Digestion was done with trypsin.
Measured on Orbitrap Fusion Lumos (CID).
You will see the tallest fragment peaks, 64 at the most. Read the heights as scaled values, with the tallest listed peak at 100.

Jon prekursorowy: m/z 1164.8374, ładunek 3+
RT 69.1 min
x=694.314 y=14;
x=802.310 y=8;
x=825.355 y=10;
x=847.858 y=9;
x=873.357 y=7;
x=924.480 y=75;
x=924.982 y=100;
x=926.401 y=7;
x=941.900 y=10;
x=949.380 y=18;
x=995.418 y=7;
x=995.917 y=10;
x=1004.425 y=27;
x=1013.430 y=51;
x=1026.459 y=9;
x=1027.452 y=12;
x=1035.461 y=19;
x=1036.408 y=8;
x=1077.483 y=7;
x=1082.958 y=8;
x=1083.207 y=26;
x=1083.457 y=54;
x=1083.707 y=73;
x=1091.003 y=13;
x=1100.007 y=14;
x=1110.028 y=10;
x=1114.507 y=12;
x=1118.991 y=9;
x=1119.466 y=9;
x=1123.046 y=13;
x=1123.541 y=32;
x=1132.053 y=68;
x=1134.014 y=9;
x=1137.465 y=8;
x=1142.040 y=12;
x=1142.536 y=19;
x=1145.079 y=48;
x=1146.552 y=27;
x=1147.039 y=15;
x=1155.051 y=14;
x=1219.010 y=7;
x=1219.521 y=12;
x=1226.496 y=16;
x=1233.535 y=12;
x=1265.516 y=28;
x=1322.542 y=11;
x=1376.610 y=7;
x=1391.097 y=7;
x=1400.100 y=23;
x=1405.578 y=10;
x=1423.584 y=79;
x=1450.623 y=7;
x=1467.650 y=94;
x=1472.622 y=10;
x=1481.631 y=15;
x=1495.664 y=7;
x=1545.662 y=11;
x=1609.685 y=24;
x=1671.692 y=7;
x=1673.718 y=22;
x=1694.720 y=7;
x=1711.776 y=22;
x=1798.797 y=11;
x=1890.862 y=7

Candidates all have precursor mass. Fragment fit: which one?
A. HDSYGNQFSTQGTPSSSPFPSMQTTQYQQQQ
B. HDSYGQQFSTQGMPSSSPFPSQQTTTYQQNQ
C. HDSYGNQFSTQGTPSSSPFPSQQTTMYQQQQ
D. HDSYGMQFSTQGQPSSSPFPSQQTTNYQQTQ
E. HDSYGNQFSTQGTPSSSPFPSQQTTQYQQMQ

The peptide is HDSYGNQFSTQGTPSSSPFPSQQTTMYQQQQ (C).

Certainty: near certain
Fragment ions: 694.314 y5; 802.310 b7; 825.355 y6; 847.858 b16++; 926.401 y7; 949.380 b8; 1004.425 b19-H2O++; 1013.430 b19++; 1027.452 y8; 1036.408 b9; 1137.465 b10; 1233.535 b23++; 1265.516 b11; 1322.542 b12; 1391.097 b26-H2O++; 1400.100 b26++; 1405.578 b13-H2O; 1423.584 b13; 1450.623 y12-NH3; 1467.650 y12; 1472.622 b27-H2O++; 1481.631 b27++; 1545.662 b28++; 1609.685 b29++; 1673.718 b30++; 1711.776 y14; 1798.797 y15